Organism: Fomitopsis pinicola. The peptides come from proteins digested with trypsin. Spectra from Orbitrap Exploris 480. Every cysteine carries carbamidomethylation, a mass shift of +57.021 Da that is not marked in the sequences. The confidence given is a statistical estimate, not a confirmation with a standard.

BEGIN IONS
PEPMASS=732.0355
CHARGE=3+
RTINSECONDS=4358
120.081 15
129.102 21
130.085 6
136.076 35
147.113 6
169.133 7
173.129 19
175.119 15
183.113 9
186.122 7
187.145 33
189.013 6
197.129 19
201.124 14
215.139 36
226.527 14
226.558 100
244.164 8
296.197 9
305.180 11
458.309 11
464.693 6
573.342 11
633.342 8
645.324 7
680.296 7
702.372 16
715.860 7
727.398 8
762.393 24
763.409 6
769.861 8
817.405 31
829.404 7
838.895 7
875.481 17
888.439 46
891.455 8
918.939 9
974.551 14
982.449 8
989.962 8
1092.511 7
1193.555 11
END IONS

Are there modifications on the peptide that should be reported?
None to report.

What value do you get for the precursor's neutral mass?
2193.085 Da, calculated as (m/z − 1.00728) × 3.

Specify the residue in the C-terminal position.
Arginine, i.e. R.

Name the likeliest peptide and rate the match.
1. GKVDIDVYSDTLADEDALVR [secure, 99%]

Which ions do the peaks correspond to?
imm Y (136.076), y1 (175.119), b2 (186.122), y4 (458.309), y5 (573.342), b12-NH3²⁺ (645.324), y6 (702.372), b7 (727.398), y7 (817.405), y8 (888.439), b10 (1092.511), b11 (1193.555)